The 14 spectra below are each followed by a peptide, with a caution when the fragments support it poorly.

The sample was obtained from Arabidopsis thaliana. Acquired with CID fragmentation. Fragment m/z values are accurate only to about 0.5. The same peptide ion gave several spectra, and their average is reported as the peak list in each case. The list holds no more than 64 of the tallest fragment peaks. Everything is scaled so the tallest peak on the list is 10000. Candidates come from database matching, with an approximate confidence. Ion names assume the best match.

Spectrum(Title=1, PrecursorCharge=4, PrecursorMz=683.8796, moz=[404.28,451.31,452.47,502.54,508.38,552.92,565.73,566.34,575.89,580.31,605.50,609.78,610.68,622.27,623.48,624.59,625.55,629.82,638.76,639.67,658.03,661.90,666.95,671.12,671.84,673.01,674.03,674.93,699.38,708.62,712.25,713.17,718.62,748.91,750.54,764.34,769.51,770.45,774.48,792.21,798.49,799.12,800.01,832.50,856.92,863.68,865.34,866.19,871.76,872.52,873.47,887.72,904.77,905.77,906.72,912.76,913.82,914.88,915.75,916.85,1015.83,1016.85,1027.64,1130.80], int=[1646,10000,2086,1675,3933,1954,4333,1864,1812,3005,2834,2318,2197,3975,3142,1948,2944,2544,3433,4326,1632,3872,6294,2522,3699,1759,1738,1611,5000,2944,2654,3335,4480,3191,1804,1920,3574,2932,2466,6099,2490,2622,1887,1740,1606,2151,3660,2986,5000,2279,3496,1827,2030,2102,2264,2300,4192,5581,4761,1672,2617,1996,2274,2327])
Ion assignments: 451.31 y1 +K[iTRAQ8plex], 580.31 y2 +E, 750.54 y4 +AV, 863.68 y5 +I, 792.21 y11++, 865.34 y12++ +F, 1027.64 b16++, 666.95 b10-H2O++, 452.47 y1 M+1
Top hit: [iTRAQ8plex]-LGNLDDAFSLYEQVIAVEK[iTRAQ8plex]
ID confidence: almost certain, 99%
Other contenders: none in contention
Mods: an iTRAQ 8-plex tag on the N-terminus and an iTRAQ 8-plex tag on K19

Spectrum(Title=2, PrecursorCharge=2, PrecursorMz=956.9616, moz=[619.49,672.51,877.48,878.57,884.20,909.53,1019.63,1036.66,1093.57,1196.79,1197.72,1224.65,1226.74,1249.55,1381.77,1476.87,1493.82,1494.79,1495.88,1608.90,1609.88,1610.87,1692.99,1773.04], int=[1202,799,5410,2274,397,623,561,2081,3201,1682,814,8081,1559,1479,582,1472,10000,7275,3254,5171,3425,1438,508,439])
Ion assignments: 877.48 y9, 1493.82 y14, 1036.66 b6, 1093.57 b7 +G, 1224.65 b8 +M, 672.51 y7-NH3, 1249.55 y12-NH3, 1476.87 y14-NH3, 1019.63 b6-NH3, 619.49 a3, 878.57 y9 M+1, 1494.79 y14 M+1
Top hit: [iTRAQ8plex]-DNIC[Carbamidomethyl]TQGMPSTAASR
ID confidence: highly likely, 90%
Other contenders: none in contention
Mods: an iTRAQ 8-plex tag on the N-terminus and carbamidomethylation on C4

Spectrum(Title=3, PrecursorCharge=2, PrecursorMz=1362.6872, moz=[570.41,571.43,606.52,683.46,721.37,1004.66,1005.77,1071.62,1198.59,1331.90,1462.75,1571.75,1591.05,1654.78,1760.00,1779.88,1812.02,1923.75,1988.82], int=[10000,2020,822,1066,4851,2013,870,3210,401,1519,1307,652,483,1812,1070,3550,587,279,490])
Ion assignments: 570.41 y5, 683.46 y6 +I, 1071.62 y10, 606.52 b3 +[iTRAQ8plex]-AVM, 721.37 b4 +D, 1004.66 b7 +LLG, 1812.02 b14, 1571.75 y14-H2O, 1760.00 y16-H2O, 1923.75 b15-NH3, 571.43 y5 M+1, 1005.77 b7 M+1
Top hit: [iTRAQ8plex]-AVMDLLGMQTC[Carbamidomethyl]EGTETIPLNAR
ID confidence: highly likely, 90%
Other contenders: none in contention
Mods: an iTRAQ 8-plex tag on the N-terminus and carbamidomethylation on C11

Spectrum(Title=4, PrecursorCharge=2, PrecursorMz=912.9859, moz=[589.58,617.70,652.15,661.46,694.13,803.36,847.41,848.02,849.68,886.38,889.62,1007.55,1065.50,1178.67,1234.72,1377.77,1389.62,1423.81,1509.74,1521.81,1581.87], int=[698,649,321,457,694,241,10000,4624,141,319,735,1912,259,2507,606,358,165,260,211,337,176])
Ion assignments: 889.62 y10, 1007.55 b7, 1234.72 b10 +GIG, 1509.74 b13 +STS
Top hit: [iTRAQ8plex]-GSPNEFAGIGSTSALL
ID confidence: highly likely, 90%
Other contenders: none in contention
Mods: an iTRAQ 8-plex tag on the N-terminus

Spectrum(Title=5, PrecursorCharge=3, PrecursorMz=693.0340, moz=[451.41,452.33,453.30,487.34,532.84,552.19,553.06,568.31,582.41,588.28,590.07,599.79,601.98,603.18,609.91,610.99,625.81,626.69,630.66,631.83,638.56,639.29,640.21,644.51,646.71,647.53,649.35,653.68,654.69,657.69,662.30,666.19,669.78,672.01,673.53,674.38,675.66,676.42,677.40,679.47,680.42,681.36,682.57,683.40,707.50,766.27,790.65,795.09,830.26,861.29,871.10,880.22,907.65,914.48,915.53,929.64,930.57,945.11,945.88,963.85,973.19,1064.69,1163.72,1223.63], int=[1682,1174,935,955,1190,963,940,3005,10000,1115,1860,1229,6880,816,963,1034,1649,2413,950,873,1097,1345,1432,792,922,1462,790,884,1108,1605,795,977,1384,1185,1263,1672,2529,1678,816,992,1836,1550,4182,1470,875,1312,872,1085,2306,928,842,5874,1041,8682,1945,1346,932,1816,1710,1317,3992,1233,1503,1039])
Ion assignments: 914.48 y9, 644.51 y13++, 790.65 b4, 1064.69 b7 +GC[Carbamidomethyl]G, 1163.72 b8 +V, 582.41 b8++, 795.09 b13++, 880.22 b15++ +AV, 973.19 b16++ +W, 649.35 a3, 915.53 y9 M+1
Top hit: [iTRAQ8plex]-VC[Carbamidomethyl]LLGC[Carbamidomethyl]GVPTGLGAVWN
ID confidence: highly likely, 90%
Other contenders: none in contention
Mods: an iTRAQ 8-plex tag on the N-terminus, carbamidomethylation on C2 and carbamidomethylation on C6

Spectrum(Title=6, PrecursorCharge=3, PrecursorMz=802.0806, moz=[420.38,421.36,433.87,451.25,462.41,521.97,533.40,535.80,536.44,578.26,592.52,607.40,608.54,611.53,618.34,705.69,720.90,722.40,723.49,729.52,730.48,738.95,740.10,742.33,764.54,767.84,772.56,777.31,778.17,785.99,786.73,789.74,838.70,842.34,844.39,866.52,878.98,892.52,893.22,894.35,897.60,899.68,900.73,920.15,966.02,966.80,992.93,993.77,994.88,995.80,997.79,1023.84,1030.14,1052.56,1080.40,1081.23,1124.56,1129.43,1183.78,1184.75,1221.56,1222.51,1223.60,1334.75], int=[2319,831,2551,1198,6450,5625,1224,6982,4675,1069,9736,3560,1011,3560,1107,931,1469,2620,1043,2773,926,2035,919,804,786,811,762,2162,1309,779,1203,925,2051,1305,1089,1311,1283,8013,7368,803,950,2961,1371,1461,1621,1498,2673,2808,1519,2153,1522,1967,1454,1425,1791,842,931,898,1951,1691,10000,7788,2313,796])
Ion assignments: 421.36 y3 +FVR, 607.40 y5 +GE, 722.40 y6 +N[Deamidated], 1124.56 y9 +EC[Carbamidomethyl]L, 1221.56 y10 +P, 611.53 y10++, 1334.75 y11 +L, 838.70 y14++ +HGF, 420.38 b1 +[iTRAQ8plex]-D, 533.40 b2 +L, 729.52 b4 +PV, 866.52 b5 +H, 433.87 b5++, 462.41 b6++ +G, 535.80 b7++ +F, 1183.78 b8 +L, 705.69 b10++ +PE, 842.34 b12++ +C[Carbamidomethyl]L, 899.68 b13++ +N[Deamidated], 592.52 b8++ or y15+++, 992.93 y17++ or b15++, 608.54 y5 M+1, 723.49 y6 M+1, 730.48 b4 M+1, 1184.75 b8 M+1, 1222.51 y10 M+1
Top hit: [iTRAQ8plex]-DLPVHGFLPEC[Carbamidomethyl]LN[Deamidated]GEFVR
ID confidence: almost certain, 99%
Other contenders: none in contention
Mods: an iTRAQ 8-plex tag on the N-terminus, carbamidomethylation on C11 and deamidation on N13

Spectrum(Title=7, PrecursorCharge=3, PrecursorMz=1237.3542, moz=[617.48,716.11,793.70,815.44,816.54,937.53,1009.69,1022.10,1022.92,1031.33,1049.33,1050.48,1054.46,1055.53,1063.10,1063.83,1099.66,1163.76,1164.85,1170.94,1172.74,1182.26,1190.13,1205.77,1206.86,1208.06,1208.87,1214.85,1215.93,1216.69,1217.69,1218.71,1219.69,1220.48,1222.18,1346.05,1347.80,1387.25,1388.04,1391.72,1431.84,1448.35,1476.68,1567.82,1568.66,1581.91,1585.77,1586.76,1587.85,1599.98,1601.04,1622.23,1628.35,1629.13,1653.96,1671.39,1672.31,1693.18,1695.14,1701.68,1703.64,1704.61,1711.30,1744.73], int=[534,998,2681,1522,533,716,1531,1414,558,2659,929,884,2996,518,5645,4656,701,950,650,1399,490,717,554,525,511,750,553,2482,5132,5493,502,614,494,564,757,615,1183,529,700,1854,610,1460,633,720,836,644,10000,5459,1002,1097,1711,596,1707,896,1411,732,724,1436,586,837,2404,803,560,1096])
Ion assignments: 815.44 y8, 1205.77 y12, 1391.72 y14 +GE, 1585.77 y16 +PP, 793.70 y16++, 1009.69 y17++ +K[iTRAQ8plex], 1182.26 y20++ +TML, 1387.25 y24++, 1653.96 y29++, 937.53 b6, 1163.76 b8 +LL, 1347.80 b10 +AL, 1063.10 b14++, 1448.35 b22++, 1567.82 y16-H2O, 1216.69 b9-H2O, 816.54 y8 M+1, 1164.85 b8 M+1, 1217.69 b9-H2O M+1, 1586.76 y16 M+1
Top hit: [iTRAQ8plex]-VVM[Oxidation]ATDLLALTMLK[iTRAQ8plex]PPGEFGADIVVGSGQR
ID confidence: highly likely, 90%
Other contenders: none in contention
Mods: an iTRAQ 8-plex tag on the N-terminus, oxidation on M3 and an iTRAQ 8-plex tag on K14

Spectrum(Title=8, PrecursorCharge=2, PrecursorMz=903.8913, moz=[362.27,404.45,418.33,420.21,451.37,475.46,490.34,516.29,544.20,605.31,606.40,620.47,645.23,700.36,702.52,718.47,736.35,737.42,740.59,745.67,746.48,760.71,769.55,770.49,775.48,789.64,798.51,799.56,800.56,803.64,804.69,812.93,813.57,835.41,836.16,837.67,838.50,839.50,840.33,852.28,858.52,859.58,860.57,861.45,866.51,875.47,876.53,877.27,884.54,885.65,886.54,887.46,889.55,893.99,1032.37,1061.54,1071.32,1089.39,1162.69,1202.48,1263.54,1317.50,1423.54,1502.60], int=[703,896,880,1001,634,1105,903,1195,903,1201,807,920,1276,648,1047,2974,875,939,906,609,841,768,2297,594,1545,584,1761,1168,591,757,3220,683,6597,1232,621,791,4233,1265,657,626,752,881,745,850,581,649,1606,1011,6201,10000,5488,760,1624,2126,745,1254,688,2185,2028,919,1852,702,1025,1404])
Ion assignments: 544.20 y4, 645.23 y5 +T, 746.48 y6 +T, 1032.37 y9 +NGD, 1089.39 y10 +G, 1202.48 y11 +L, 1317.50 y12 +D, 362.27 b1 +[iTRAQ8plex]-G, 490.34 b3 +GA, 605.31 b4 +D, 718.47 b5 +L, 775.48 b6 +G, 889.55 b7 +N, 1061.54 b9 +GD, 1162.69 b10 +T, 1263.54 b11 +T, 1423.54 b12 +C[Carbamidomethyl], 1071.32 y10-H2O, 700.36 b5-H2O, 861.45 y7 or a7
Top hit: [iTRAQ8plex]-GGADLGNGDTTC[Carbamidomethyl]DSY
ID confidence: almost certain, 99%
Other contenders: none in contention
Mods: an iTRAQ 8-plex tag on the N-terminus and carbamidomethylation on C12

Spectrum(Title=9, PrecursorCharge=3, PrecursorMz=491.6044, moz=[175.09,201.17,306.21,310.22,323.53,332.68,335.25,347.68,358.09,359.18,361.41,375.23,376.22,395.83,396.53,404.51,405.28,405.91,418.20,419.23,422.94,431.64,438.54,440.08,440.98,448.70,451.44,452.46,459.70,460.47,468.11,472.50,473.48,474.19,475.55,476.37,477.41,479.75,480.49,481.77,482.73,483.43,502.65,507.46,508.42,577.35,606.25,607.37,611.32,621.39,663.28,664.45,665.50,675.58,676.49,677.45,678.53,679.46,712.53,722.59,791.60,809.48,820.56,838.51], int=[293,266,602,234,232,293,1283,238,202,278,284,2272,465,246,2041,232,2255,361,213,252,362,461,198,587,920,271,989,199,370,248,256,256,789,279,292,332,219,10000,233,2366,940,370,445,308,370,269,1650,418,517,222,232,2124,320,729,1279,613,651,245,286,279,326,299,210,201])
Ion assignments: 451.44 y1 +K[iTRAQ8plex], 712.53 y3 +TC[Carbamidomethyl], 809.48 y4 +P, 405.28 y4++, 419.23 b1 +[iTRAQ8plex]-N, 577.35 b3 +TG, 664.45 b4 +S, 396.53 y4-H2O++, 452.46 y1 M+1, 665.50 b4 M+1
Top hit: [iTRAQ8plex]-NTGSPTC[Carbamidomethyl]K[iTRAQ8plex]
ID confidence: almost certain, 99%
Other contenders: none in contention
Mods: an iTRAQ 8-plex tag on the N-terminus, carbamidomethylation on C7 and an iTRAQ 8-plex tag on K8

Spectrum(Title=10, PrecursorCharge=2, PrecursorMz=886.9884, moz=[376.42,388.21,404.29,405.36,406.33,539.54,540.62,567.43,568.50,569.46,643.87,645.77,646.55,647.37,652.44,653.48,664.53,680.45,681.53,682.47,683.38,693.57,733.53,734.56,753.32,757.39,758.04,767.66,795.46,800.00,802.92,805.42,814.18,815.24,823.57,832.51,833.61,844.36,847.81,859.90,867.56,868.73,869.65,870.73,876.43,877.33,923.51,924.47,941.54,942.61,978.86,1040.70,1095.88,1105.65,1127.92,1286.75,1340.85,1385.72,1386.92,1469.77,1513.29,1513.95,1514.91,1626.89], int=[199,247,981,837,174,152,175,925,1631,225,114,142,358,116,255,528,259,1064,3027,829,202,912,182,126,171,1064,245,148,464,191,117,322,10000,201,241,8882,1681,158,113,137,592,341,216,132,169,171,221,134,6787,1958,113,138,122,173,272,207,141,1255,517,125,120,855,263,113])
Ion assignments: 388.21 y3 +QIQ, 941.54 y8, 1127.92 y10 +SV, 646.55 b3 +[iTRAQ8plex]-QNV, 832.51 b5 +SV, 1286.75 b9, 1385.72 b10 +V, 1513.95 b11 +Q, 923.51 y8-H2O, 647.37 b3 M+1, 833.61 b5 M+1, 942.61 y8 M+1, 1386.92 b10 M+1, 1514.91 b11 M+1
Top hit: [iTRAQ8plex]-QNVSVPEDLVQIQ
ID confidence: almost certain, 99%
Other contenders: none in contention
Mods: an iTRAQ 8-plex tag on the N-terminus

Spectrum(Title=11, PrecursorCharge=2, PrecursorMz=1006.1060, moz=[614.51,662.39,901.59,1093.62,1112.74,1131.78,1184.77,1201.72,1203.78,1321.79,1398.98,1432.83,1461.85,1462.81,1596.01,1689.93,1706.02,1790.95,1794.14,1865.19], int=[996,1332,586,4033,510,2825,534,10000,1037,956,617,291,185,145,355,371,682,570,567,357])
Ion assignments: 614.51 y2 +K[iTRAQ8plex]Y, 1093.62 y7, 1321.79 y9 +LD, 1201.72 b9, 1432.83 y10-NH3, 901.59 b6-NH3, 1112.74 b8-H2O, 1184.77 b9-NH3, 662.39 a4
Top hit: [iTRAQ8plex]-LGSQLDVLAPVK[iTRAQ8plex]Y
ID confidence: highly likely, 90%
Other contenders: none in contention
Mods: an iTRAQ 8-plex tag on the N-terminus and an iTRAQ 8-plex tag on K12

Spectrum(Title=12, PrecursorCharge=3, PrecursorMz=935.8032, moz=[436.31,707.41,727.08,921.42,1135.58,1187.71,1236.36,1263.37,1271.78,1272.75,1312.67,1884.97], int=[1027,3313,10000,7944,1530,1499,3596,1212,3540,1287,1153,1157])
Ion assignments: 707.41 y6, 921.42 y8 +DV, 1135.58 y10 +TI, 1312.67 b8, 1884.97 b14, 1271.78 b20-H2O++
Top hit: [iTRAQ8plex]-TYPEEM[Oxidation]IQTGISTIDVM[Oxidation]NSIAR
ID confidence: about even, 60%
Other contenders: something else (about even, 40%)

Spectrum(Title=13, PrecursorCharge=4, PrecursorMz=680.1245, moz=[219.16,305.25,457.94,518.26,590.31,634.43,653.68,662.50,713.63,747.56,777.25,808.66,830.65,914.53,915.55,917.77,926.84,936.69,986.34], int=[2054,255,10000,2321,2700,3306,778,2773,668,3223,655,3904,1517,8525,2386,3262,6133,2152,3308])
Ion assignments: 518.26 y4, 914.53 y8, 457.94 y8++, 830.65 y15++, 986.34 y18++ +TPL, 634.43 b3 +[iTRAQ8plex]-LSE, 747.56 b4 +I, 808.66 b12++, 713.63 y13-H2O++, 915.55 y8 M+1
Top hit: [iTRAQ8plex]-LSEITPLSELLDSTPEAVETLR
ID confidence: about even, 60%
Other contenders: something else (about even, 40%)

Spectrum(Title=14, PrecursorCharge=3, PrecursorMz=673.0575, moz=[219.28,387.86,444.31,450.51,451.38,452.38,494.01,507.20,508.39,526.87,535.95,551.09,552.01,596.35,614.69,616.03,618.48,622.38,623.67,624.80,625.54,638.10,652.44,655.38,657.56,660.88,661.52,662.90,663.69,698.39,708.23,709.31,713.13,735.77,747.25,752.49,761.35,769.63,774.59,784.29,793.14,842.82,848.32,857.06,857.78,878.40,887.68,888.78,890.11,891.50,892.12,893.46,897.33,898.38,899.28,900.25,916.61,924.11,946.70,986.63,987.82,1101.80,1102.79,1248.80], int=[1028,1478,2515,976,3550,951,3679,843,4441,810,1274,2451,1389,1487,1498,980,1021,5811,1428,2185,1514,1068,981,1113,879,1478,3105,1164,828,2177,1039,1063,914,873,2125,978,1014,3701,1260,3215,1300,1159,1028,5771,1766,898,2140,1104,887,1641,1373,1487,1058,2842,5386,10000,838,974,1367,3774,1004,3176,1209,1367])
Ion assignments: 451.38 y1 +K[iTRAQ8plex], 508.39 y2 +G, 622.38 y3 +N, 769.63 y4 +F, 916.61 y5 +F, 661.52 b3 +[iTRAQ8plex]-VQ[Deamidated]Q, 774.59 b4 +L, 887.68 b5 +L, 986.63 b6 +V, 494.01 b6++, 1101.80 b7 +D, 1248.80 b8 +F, 624.80 b8++, 698.39 b9++ +F, 784.29 b11++ +NG, 752.49 y4-NH3, 616.03 b8-H2O++, 452.38 y1 M+1, 888.78 b5 M+1, 987.82 b6 M+1, 1102.79 b7 M+1
Top hit: [iTRAQ8plex]-VQ[Deamidated]QLLVDFFNGK[iTRAQ8plex]
ID confidence: about even, 55%
Other contenders: [iTRAQ8plex]-VQQ[Deamidated]LLVDFFNGK[iTRAQ8plex] (about even, 45%)